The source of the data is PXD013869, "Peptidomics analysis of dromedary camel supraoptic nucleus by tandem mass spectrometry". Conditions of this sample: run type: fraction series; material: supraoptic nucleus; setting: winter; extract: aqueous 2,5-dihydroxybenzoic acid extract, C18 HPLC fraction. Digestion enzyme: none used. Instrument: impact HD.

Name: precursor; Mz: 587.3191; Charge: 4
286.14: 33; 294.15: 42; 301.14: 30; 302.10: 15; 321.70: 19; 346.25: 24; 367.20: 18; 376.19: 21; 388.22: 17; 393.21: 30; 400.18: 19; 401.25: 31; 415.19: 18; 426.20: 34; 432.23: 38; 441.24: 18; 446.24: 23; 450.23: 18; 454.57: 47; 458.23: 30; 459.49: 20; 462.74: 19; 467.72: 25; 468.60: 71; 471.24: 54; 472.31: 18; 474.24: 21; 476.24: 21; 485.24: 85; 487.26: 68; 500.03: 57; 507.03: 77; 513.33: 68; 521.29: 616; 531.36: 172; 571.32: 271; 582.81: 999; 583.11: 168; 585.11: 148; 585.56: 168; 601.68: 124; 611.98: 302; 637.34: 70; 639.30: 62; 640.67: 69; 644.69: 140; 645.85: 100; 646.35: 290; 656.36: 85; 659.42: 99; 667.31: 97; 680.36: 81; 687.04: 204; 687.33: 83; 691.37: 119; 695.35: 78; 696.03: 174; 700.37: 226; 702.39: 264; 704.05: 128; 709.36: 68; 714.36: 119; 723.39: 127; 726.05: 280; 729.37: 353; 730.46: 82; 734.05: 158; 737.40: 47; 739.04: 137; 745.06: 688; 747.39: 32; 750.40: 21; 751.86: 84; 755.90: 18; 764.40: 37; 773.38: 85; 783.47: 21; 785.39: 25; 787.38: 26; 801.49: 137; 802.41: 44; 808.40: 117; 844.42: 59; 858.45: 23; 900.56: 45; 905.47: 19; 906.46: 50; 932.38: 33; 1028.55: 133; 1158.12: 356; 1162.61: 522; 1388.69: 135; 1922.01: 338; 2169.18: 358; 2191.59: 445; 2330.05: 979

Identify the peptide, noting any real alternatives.
LGDEETVRKAM[Oxidation]EAVAAQGKAKK - very high, 99%

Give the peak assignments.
{"y3": 346.25, "y5": 531.36, "y6": 659.42, "y7": 730.46, "y8": 801.49, "y8^2": 401.25, "y9": 900.56, "y17^3": 601.68, "y18^3": 644.69, "y20^3": 726.05, "y21^3": 745.06, "b3": 286.14, "b4": 415.19, "b9": 1028.55, "b10^3": 367.20, "b14^2": 773.38, "b16^2": 844.42, "b20^3": 691.37, "b21^3": 734.05, "y6-NH3^2": 321.70, "precursor-CH4SO^4": 571.32, "precursor-H2O^4": 582.81, "internal GDE": 302.10}

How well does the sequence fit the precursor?
The error is +4.3 ppm relative to the theoretical m/z of 587.3166.

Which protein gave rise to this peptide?
Phosphoglycerate mutase (Cadr_000009383, A0A5N4DKB4), residues 233 to 254.

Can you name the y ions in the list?
y3, y5, y6, y7, y8, y9, y17, y18, y20 and y21.

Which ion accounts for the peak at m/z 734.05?
The ion b21^3 gives the peak at m/z 734.05; it corresponds to the first 21 residues (LGDEETVRKAMEAVAAQGKAK), charge 3+.